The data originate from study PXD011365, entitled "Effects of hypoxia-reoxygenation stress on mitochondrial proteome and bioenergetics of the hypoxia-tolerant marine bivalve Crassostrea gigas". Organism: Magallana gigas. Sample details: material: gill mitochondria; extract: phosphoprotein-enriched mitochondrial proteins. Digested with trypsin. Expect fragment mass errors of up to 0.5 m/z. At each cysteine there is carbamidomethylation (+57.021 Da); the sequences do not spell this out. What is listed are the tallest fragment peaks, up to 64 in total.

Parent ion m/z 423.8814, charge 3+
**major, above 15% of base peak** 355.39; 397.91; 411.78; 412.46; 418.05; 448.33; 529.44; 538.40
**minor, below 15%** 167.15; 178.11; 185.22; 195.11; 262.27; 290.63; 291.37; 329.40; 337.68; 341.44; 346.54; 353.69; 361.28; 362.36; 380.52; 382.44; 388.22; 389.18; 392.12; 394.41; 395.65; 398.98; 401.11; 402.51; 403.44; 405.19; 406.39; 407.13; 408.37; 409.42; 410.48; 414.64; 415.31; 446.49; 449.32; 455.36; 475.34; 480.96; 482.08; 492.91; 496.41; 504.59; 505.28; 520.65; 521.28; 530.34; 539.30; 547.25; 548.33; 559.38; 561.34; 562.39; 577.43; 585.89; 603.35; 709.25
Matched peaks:
262.27 y2 +SR
361.28 y3 +V
448.33 y4 +S
561.34 y5 +L
480.96 y8++ +RNE
538.40 y9++ +D
405.19 y10+++ +H
195.11 b2 +GH
290.63 b5++ +DRN
709.25 b6 +E
355.39 b6++
411.78 b7++ +L
455.36 b8++ +S
529.44 y9-H2O++
418.05 precursor-H2O+++
449.32 y4 isotope
562.39 y5 isotope
Shortlist:
* GHDRNELSVSR | 99%
Mods: none
Monoisotopic mass: 1268.6222 Da
Precursor mass error: +0.2 ppm
Share of listed intensity explained: 50%
Cleavages seen: 8 of 10
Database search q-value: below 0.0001